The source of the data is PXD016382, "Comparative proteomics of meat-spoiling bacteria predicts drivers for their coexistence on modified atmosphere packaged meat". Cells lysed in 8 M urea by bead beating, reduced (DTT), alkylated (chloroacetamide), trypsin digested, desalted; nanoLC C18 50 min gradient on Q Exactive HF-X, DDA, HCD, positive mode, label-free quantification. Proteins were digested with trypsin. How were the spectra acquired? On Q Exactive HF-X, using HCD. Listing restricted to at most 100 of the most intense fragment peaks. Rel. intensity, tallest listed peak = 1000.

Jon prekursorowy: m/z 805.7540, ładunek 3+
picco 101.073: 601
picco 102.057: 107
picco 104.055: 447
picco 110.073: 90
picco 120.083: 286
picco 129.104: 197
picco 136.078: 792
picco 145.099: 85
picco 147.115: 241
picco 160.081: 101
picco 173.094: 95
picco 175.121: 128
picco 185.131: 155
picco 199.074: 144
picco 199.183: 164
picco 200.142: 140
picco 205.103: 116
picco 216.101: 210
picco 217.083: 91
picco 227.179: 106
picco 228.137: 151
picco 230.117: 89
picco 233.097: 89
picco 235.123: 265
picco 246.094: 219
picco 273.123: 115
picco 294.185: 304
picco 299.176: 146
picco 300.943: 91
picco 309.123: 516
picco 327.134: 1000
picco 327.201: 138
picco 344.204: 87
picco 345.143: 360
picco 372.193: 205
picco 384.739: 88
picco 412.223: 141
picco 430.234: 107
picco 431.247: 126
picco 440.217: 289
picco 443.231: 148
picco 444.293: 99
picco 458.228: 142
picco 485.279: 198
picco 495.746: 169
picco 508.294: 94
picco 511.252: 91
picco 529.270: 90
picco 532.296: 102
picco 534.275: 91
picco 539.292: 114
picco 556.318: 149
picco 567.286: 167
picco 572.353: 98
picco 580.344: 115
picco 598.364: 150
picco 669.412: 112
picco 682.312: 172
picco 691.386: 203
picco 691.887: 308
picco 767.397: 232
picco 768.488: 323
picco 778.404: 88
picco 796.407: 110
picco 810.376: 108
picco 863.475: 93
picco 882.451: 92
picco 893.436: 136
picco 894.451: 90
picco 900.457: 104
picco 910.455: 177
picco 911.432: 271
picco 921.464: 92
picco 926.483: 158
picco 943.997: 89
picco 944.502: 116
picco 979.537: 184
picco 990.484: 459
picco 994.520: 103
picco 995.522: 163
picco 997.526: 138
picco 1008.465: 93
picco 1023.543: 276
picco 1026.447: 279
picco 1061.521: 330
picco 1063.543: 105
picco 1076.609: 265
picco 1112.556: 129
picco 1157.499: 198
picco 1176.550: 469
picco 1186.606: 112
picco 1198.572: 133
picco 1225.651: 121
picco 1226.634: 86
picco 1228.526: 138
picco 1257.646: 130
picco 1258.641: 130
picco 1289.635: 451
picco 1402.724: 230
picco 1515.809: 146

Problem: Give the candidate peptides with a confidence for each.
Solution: ESQLAGTNVLIIDAPDM(ox)VTHFK
Probability: 0.99

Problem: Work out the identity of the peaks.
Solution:
147.115 y1
294.185 y2
431.247 y3
532.296 y4
778.404 y6
893.436 y7
990.484 y8
495.746 y8++
1061.521 y9
1176.550 y10
1289.635 y11
1402.724 y12
1515.809 y13
943.997 y17++
217.083 b2
345.143 b3
458.228 b4
529.270 b5
900.457 b9
129.104 y1-H2O
926.483 y8-CH4SO
997.526 y9-CH4SO
1112.556 y10-CH4SO
199.074 b2-H2O
327.134 b3-H2O
440.217 b4-H2O
511.252 b5-H2O
882.451 b9-H2O
995.522 b10-H2O
102.057 a1
430.234 a4
230.117 AGT internal
273.123 GTN internal
372.193 GTNV internal
101.073 Imm-Q
104.055 Imm-M
110.073 Imm-H
120.083 Imm-F
944.502 y17++ isotope

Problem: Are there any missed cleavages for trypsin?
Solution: None were missed.

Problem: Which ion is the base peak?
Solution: It is b3-H2O at m/z 327.134: the first 3 residues (ESQ), charge 1+ after loss of water.